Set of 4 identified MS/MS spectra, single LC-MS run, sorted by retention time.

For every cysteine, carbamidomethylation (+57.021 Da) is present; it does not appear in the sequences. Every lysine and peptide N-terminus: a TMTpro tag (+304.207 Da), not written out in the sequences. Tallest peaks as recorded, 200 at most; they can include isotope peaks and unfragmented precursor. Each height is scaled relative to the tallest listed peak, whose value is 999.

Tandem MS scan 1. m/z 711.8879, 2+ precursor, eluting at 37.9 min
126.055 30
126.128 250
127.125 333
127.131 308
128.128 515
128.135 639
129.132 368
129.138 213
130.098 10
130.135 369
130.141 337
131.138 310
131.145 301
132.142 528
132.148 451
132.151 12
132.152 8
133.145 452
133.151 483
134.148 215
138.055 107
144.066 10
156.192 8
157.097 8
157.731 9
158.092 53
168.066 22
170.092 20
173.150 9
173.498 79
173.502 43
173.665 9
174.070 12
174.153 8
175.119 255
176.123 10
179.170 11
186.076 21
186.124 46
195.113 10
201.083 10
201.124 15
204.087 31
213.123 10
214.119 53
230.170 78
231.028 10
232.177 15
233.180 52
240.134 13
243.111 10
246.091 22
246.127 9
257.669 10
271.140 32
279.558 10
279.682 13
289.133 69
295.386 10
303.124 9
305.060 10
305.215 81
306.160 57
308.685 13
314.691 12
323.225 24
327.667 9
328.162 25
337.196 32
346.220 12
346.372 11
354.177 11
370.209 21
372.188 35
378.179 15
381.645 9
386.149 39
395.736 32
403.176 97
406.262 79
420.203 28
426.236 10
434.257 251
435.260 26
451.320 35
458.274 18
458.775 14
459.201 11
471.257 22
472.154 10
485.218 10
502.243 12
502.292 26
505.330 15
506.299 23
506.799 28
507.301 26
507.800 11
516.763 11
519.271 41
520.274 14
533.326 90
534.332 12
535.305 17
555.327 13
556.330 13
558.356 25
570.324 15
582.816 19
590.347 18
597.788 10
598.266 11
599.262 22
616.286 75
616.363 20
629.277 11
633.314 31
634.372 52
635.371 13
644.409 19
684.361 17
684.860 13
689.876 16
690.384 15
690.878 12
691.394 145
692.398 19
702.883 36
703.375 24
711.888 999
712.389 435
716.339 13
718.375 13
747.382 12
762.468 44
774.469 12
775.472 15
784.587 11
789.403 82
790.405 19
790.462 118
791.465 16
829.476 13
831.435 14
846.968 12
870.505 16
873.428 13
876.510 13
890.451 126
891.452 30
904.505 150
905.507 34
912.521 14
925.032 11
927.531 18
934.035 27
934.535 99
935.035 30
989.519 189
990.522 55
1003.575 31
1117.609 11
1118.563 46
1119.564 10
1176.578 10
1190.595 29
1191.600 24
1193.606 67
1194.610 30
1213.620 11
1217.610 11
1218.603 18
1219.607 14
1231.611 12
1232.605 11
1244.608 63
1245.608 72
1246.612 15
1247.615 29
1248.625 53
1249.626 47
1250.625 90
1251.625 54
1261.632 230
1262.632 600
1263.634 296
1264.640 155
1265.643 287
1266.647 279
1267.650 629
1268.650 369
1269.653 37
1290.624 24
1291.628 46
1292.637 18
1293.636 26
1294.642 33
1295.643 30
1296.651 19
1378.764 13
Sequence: EVTGVNVNMR, confident
Precursor error: -0.6 ppm | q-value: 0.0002 | Order not shown by the fragments: none
Ions assigned:
126.128	tag reporter
127.125	tag reporter
127.131	tag reporter
128.128	tag reporter
128.135	tag reporter
129.132	tag reporter
129.138	tag reporter
130.135	tag reporter
130.141	tag reporter
131.138	tag reporter
131.145	tag reporter
132.142	tag reporter
132.148	tag reporter
132.151	tag reporter
132.152	tag reporter
133.145	tag reporter
133.151	tag reporter
134.148	tag reporter
158.092	y1-NH3
175.119	y1
176.123	y1 M+1
271.140	internal-GVN
289.133	y2-NH3
305.215	tag ion
306.160	y2
328.162	internal-NVN
370.209	internal-GVNV
372.188	internal-TGVN
403.176	y3-NH3
406.262	a1
420.203	y3
434.257	b1
435.260	b1 M+1
459.201	internal-NVNM
502.243	y4-NH3
505.330	a2
519.271	y4
520.274	y4 M+1
533.326	b2
534.332	b2 M+1
616.286	y5-NH3
616.363	b3-H2O
633.314	y5
634.372	b3
635.371	b3 M+1
691.394	b4
692.398	b4 M+1
702.883	prec-H2O 2+
703.375	prec-NH3 2+
711.888	prec 2+
712.389	prec 2+ M+1
762.468	a5
789.403	y7
790.405	y7 M+1
790.462	b5
791.465	b5 M+1
873.428	y8-NH3
876.510	a6
890.451	y8
891.452	y8 M+1
904.505	b6
905.507	b6 M+1
989.519	y9
990.522	y9 M+1
1003.575	b7
1117.609	b8

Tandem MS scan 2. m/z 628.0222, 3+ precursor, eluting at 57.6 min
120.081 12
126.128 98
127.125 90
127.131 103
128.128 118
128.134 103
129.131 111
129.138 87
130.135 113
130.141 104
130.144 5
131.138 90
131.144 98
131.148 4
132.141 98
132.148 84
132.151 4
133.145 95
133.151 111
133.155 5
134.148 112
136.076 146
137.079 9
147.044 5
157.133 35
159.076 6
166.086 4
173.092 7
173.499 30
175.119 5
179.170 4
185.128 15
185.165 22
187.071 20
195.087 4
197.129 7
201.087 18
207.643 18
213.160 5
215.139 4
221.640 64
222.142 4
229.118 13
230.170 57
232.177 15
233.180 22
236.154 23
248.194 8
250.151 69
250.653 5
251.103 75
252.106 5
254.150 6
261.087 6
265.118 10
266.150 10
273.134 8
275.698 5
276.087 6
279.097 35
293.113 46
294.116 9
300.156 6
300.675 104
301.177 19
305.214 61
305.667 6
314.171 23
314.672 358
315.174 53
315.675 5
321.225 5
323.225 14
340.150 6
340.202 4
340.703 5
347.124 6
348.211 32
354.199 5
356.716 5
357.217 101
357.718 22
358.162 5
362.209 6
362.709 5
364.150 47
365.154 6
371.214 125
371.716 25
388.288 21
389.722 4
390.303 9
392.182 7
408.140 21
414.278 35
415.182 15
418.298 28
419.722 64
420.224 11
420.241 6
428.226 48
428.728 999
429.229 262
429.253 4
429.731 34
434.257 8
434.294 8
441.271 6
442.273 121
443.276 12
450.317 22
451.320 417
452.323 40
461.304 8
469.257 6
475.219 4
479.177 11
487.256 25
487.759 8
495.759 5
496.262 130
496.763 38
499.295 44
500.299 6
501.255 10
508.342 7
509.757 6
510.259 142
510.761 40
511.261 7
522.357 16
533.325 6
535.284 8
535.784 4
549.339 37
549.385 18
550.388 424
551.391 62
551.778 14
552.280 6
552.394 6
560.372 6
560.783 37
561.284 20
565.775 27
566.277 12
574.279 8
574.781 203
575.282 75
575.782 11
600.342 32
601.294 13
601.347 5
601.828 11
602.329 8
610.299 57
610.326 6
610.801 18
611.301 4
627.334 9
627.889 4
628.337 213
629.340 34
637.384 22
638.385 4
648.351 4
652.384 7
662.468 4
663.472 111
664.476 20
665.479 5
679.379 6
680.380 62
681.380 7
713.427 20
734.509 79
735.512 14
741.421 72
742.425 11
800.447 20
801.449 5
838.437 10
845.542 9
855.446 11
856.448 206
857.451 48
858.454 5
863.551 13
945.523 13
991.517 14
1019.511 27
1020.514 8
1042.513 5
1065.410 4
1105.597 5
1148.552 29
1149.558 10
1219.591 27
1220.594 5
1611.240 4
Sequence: HGEIDYEAIVK, confident
Precursor error: -2.4 ppm | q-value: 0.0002 | Protein match: 26S proteasome regulatory subunit 10B (Psmc6, A6KDZ6) | Order not shown by the fragments: none
Ions assigned:
126.128	tag reporter
127.125	tag reporter
127.131	tag reporter
128.128	tag reporter
128.134	tag reporter
129.131	tag reporter
129.138	tag reporter
130.135	tag reporter
130.141	tag reporter
130.144	tag reporter
131.138	tag reporter
131.144	tag reporter
131.148	tag reporter
132.141	tag reporter
132.148	tag reporter
132.151	tag reporter
133.145	tag reporter
133.151	tag reporter
133.155	tag reporter
134.148	tag reporter
136.076	Imm-Y
137.079	Imm-Y M+1
157.133	internal-AI-CO
159.076	internal-GE-CO
173.092	internal-EA-CO
185.128	internal-AI
185.165	internal-IV-CO
187.071	internal-GE
201.087	internal-EA
213.160	internal-IV
221.640	b1 2+
222.142	b1 2+ M+1
229.118	internal-ID
250.151	b2 2+
250.653	b2 2+ M+1
251.103	internal-DY-CO
252.106	internal-DY-CO M+1
265.118	internal-YE-CO
275.698	y2 2+
279.097	internal-DY
293.113	internal-YE
294.116	internal-YE M+1
300.156	internal-GEI
305.214	tag ion
305.667	b3-H2O 2+
314.171	internal-EAI
314.672	b3 2+
315.174	b3 2+ M+1
315.675	b3 2+ M+2
340.150	internal-EID-H2O
358.162	internal-EID
362.209	b4-H2O 2+
362.709	b4-H2O 2+ M+1
364.150	internal-YEA
365.154	internal-YEA M+1
371.214	b4 2+
371.716	b4 2+ M+1
392.182	internal-IDY
408.140	internal-DYE
414.278	a1
415.182	internal-GEID
419.722	b5-H2O 2+
420.224	b5-H2O 2+ M+1
428.728	b5 2+
429.229	b5 2+ M+1
429.731	b5 2+ M+2
434.294	y1-NH3
442.273	b1
443.276	b1 M+1
451.320	y1
452.323	y1 M+1
479.177	internal-DYEA
499.295	b2
500.299	b2 M+1
501.255	b6-H2O 2+
510.259	b6 2+
510.761	b6 2+ M+1
511.261	b6 2+ M+2
550.388	y2
551.391	y2 M+1
552.394	y2 M+2
565.775	b7-H2O 2+
566.277	b7-H2O 2+ M+1
574.781	b7 2+
575.282	b7 2+ M+1
575.782	b7 2+ M+2
600.342	a3
601.294	b8-H2O 2+
601.347	a3 M+1
610.299	b8 2+
610.326	b3-H2O
610.801	b8 2+ M+1
611.301	b8 2+ M+2
663.472	y3
664.476	y3 M+1
665.479	y3 M+2
713.427	a4
734.509	y4
735.512	y4 M+1
741.421	b4
742.425	b4 M+1
838.437	b5-H2O
845.542	y5-H2O
856.448	b5
857.451	b5 M+1
858.454	b5 M+2
863.551	y5
991.517	a6
1019.511	b6
1020.514	b6 M+1
1148.552	b7
1149.558	b7 M+1
1219.591	b8
1220.594	b8 M+1

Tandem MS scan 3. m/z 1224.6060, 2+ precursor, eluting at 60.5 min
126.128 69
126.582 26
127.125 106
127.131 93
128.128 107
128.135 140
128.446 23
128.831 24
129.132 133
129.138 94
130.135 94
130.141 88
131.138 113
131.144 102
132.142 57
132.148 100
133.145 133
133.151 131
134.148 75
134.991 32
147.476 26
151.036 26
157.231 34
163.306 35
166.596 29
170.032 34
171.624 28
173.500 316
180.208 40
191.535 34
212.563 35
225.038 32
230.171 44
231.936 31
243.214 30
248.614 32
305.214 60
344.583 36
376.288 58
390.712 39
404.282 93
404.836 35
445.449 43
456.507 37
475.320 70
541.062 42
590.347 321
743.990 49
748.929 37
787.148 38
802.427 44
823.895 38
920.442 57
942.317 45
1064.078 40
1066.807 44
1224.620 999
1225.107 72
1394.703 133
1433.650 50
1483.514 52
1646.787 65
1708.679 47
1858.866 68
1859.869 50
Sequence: VADPDHDHTGFLTEYVATR, fairly confident
Precursor error: -2.8 ppm | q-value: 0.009 | Protein match: Mitogen-activated protein kinase 1 (Mapk1, P63086) | Order not shown by the fragments: P4-D5, H6-D7, H8-E14, Y15-R19
Ions assigned:
126.128	tag reporter
127.125	tag reporter
127.131	tag reporter
128.128	tag reporter
128.135	tag reporter
129.132	tag reporter
129.138	tag reporter
130.135	tag reporter
130.141	tag reporter
131.138	tag reporter
131.144	tag reporter
132.142	tag reporter
132.148	tag reporter
133.145	tag reporter
133.151	tag reporter
134.148	tag reporter
305.214	tag ion
376.288	a1
404.282	b1
475.320	b2
590.347	b3
802.427	b5
823.895	y14 2+
920.442	b14 2+
1394.703	y12
1646.787	y14
1858.866	y16
1859.869	y16 M+1

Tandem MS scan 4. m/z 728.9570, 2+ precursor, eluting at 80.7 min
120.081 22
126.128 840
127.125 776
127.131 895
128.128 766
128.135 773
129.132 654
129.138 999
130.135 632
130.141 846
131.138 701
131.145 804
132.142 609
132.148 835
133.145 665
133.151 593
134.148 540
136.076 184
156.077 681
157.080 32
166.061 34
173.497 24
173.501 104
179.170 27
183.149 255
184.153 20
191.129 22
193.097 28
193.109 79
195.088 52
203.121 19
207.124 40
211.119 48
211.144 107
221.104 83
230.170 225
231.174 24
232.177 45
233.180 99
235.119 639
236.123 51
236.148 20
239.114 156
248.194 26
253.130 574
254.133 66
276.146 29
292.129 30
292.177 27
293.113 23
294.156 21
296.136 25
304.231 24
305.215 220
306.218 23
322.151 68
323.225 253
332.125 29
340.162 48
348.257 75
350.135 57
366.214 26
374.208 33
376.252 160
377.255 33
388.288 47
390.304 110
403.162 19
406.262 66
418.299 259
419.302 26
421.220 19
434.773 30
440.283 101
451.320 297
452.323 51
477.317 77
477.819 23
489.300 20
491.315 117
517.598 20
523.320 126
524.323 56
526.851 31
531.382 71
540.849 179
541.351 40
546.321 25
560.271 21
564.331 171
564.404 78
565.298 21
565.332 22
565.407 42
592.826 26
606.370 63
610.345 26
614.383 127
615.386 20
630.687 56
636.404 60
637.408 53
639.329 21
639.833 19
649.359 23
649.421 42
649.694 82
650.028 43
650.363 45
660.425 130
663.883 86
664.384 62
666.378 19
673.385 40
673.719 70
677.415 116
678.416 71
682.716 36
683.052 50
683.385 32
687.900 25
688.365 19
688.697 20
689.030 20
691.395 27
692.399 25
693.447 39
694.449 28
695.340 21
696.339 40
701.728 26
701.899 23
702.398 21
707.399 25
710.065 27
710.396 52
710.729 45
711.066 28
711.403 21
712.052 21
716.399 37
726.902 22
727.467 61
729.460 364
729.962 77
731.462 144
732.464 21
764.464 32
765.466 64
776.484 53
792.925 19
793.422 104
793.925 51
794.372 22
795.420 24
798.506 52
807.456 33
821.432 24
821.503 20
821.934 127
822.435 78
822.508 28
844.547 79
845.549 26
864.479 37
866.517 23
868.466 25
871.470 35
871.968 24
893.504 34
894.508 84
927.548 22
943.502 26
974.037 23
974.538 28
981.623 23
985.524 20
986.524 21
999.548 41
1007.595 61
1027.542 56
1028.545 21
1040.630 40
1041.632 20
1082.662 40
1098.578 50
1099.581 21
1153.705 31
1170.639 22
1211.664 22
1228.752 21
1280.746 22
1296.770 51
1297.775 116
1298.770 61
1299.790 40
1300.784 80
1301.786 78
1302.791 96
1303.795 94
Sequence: AFLQELK, fairly confident
Precursor error: +3.3 ppm | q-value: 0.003 | Protein match: Glutamate carboxypeptidase 2 (Folh1, P70627) | Order not shown by the fragments: none
Ions assigned:
120.081	Imm-F
126.128	tag reporter
127.125	tag reporter
127.131	tag reporter
128.128	tag reporter
128.135	tag reporter
129.132	tag reporter
129.138	tag reporter
130.135	tag reporter
130.141	tag reporter
131.138	tag reporter
131.145	tag reporter
132.142	tag reporter
132.148	tag reporter
133.145	tag reporter
133.151	tag reporter
134.148	tag reporter
305.215	tag ion
306.218	tag ion M+1
348.257	a1
376.252	b1
377.255	b1 M+1
451.320	y1
452.323	y1 M+1
523.320	b2
524.323	b2 M+1
564.404	y2
565.407	y2 M+1
636.404	b3
693.447	y3
694.449	y3 M+1
764.464	b4
821.503	y4
893.504	b5

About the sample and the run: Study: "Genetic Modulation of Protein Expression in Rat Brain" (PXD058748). This one is from Rattus norvegicus. The sample: material: whole brain. The protein sample was treated with trypsin for digestion. Setup: Orbitrap Fusion, HCD.